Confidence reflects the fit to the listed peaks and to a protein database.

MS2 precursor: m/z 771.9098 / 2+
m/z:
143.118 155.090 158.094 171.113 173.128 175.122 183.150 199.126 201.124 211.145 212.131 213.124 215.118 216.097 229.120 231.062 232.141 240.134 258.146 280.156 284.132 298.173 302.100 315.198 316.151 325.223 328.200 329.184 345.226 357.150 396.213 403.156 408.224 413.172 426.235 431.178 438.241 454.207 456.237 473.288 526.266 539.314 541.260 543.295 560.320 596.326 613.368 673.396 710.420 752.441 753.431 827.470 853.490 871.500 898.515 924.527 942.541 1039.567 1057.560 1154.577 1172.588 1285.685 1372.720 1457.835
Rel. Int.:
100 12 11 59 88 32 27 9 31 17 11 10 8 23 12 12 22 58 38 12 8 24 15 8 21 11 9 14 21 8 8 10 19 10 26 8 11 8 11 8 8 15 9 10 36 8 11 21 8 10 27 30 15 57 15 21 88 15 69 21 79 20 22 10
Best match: GISLDDATPLSQLGR (99%)
Modifications: none | Chemical formula: C65H111N19O24 | Calculated monoisotopic mass: 1541.8049 Da | Bonds covered: 12 of 14 | Protein: Predicted acyltransferases (Cgl2755, Q8NM27) | Precursor neutral mass: 1541.805 Da | Residues the ladder does not order: G1-I2, T8-P9
Peak labels:
y1	175.122
y2	232.141
y3	345.226
y4	473.288
y5	560.320
y6	673.396
y8	871.500
y9	942.541
y10	1057.560
y11	1172.588
y12	1285.685
y13	1372.720
b2	171.113
b3	258.146
y1-NH3	158.094
y2-NH3	215.118
y3-NH3	328.200
y5-NH3	543.295
y7-H2O	752.441
y7-NH3	753.431
y8-H2O	853.490
y9-H2O	924.527
y10-H2O	1039.567
y11-H2O	1154.577
b3-H2O	240.134
a2	143.118
internal IS-CO	173.128
internal PL-CO	183.150
internal IS	201.124
internal PL	211.145
internal SQ	216.097
internal LD	229.120
internal DD	231.062
internal DDA	302.100
internal SLD	316.151
internal LSQ	329.184
internal PLSQ	426.235
internal SLDD	431.178

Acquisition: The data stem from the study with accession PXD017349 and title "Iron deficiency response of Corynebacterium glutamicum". The origin of the sample is Corynebacterium glutamicum ATCC 13032. Cells disrupted by bead beating; soluble proteins digested in solution with trypsin; ultrafiltered through a 10 kDa filter; nanoLC-MS/MS shotgun (DDA) and SWATH-MS on a TripleTOF 6600. Conditions of this sample: strain: ATCC 13032; genotype: wild type; material: cells; medium: glucose minimal medium; time: late exponential phase; treatment: regular iron; dose: 36 µM iron. Digestion was done with trypsin. Acquired on TripleTOF 6600.